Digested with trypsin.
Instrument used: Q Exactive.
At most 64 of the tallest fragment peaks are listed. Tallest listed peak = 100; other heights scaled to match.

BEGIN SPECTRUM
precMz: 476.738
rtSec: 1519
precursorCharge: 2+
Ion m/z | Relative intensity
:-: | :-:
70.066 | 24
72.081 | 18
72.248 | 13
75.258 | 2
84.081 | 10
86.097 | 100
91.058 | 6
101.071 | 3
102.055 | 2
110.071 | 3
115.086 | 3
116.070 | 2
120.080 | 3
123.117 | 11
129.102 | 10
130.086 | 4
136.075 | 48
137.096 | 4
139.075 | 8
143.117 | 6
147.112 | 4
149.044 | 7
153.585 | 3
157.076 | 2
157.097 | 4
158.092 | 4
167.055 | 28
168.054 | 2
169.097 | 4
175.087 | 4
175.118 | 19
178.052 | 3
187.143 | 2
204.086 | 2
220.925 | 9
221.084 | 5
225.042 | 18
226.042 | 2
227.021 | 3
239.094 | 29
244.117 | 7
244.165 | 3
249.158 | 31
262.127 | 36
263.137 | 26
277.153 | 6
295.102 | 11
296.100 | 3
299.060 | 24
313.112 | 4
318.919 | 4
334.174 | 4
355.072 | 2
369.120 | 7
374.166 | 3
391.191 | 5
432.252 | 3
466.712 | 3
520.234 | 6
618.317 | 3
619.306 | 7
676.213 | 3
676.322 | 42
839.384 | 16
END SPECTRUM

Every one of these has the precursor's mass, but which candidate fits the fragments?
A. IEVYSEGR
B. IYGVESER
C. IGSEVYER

Answer: B (IYGVESER). Matched fragment ions of the b and y series: 2 for A, 8 for B and 2 for C.

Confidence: 0.99
Annotated peaks:
- imm V, 72.081
- imm L/I, 86.097
- imm E, 102.055
- internal GV-CO, 129.102
- imm Y, 136.075
- internal GV, 157.097
- y1-NH3, 158.092
- y1, 175.118
- a2, 249.158
- b2, 277.153
- b3, 334.174
- y3-NH3, 374.166
- y3, 391.191
- y4, 520.234
- y5, 619.306
- y6, 676.322
- y7, 839.384